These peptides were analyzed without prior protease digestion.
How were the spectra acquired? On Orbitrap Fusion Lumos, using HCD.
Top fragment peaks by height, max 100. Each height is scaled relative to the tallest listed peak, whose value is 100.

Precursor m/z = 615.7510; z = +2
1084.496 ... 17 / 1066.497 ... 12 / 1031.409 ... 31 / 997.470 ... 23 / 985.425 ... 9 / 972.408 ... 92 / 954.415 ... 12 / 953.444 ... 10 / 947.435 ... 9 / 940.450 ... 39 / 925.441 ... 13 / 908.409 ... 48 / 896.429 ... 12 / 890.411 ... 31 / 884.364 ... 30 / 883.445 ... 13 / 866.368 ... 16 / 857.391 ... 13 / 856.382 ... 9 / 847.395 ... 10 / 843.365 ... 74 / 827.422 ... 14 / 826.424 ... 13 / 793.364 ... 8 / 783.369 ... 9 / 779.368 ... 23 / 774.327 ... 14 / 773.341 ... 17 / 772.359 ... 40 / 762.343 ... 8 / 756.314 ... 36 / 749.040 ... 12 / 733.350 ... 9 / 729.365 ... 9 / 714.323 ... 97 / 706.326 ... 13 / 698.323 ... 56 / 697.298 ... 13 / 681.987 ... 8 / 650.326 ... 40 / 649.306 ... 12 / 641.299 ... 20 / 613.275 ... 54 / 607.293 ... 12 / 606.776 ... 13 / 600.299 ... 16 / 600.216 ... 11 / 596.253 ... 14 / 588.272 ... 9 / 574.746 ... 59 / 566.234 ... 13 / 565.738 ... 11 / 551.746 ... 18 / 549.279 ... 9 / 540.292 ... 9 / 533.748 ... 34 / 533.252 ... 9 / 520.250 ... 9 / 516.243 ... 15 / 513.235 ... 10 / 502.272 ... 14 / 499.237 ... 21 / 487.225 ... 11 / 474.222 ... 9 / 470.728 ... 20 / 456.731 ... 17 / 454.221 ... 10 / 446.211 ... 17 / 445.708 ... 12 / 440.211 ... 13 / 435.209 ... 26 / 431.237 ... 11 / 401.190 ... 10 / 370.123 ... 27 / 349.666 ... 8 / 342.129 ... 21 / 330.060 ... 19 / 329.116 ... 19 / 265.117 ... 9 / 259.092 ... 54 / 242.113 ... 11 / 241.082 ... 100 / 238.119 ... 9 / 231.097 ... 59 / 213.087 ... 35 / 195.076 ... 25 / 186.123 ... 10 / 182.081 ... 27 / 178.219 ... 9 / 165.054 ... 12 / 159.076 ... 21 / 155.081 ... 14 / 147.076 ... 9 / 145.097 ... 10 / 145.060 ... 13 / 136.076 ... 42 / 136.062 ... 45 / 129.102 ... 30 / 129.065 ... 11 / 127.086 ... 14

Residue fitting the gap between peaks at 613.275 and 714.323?
Observed difference: 101.048. Matching residue: threonine (T). Residue mass: 101.048.

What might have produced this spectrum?
- EEEETRQM[Oxidation]Y (confident)

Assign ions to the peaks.
136.076 is Imm-Y, 182.081 is y1, 231.097 is a2, 241.082 is b2-18, 259.092 is b2, 265.117 is y2-64, 329.116 is y2, 370.123 is b3-18, 516.243 is internal-EETR, 533.252 is internal-TRQM[Oxidation], 549.279 is y4-64, 596.253 is y4-17, 600.216 is b5-18, 613.275 is y4, 650.326 is y5-64, 697.298 is y5-17, 714.323 is y5, 756.314 is b6-18, 774.327 is b6, 779.368 is y6-64, 843.365 is y6, 884.364 is b7-18, 908.409 is y7-64, 972.408 is y7, 985.425 is b8-64, 1031.409 is b8-18

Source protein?
Inner nuclear membrane protein Man1 (LEMD3, Q9Y2U8), residues 659 to 667.